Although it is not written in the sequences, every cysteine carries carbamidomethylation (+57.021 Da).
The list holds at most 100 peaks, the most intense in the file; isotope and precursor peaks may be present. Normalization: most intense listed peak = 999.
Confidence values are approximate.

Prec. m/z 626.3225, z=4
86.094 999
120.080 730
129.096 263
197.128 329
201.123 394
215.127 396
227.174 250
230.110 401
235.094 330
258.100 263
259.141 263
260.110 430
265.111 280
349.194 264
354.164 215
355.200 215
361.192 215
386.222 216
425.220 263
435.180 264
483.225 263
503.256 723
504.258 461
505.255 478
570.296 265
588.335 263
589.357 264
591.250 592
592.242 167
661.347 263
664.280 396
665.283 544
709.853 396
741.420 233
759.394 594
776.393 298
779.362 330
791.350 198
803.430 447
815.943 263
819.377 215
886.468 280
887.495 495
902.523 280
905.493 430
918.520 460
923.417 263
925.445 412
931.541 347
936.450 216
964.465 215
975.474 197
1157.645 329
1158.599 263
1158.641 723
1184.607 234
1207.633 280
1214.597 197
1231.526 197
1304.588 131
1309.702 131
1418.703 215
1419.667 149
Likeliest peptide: EEISATQIIVCTPEKWDIITR - highly likely
Mods: only the fixed ones | Calculated monoisotopic mass: 2501.2836 Da | Explained intensity: 19% | Cleavages seen: 6 of 20 | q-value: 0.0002 | From protein: U5 small nuclear ribonucleoprotein 200 kDa helicase (SNRNP200, O75643) | Position in protein: 578-598 | Protein's organism: Homo sapiens | Order not shown by the fragments: E1-I8, C11-T12, P13-E14, W16-R21
Peak annotations: 86.09 immonium L/I; 259.14 y(2)-NH3; 354.16 b(3)-H2O; 709.85 y(11)^2; 759.39 y(12)^2; 803.43 y(6); 815.94 y(13)^2; 931.54 y(7); 1157.65 y(9); 1418.70 y(11)

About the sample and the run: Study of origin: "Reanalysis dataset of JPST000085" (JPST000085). Sample from Homo sapiens. iPSC (585A1) protein digest analysed without prefractionation on a 2-m monolithic silica C18 capillary column, TripleTOF 5600; searched with ProteinPilot, X!Tandem and Comet against UniProt/Swiss-Prot human, 1% FDR. Sample details: strain: 585A1 induced pluripotent stem cell line; material: cells. The digestion used trypsin. Instrument | TripleTOF 5600.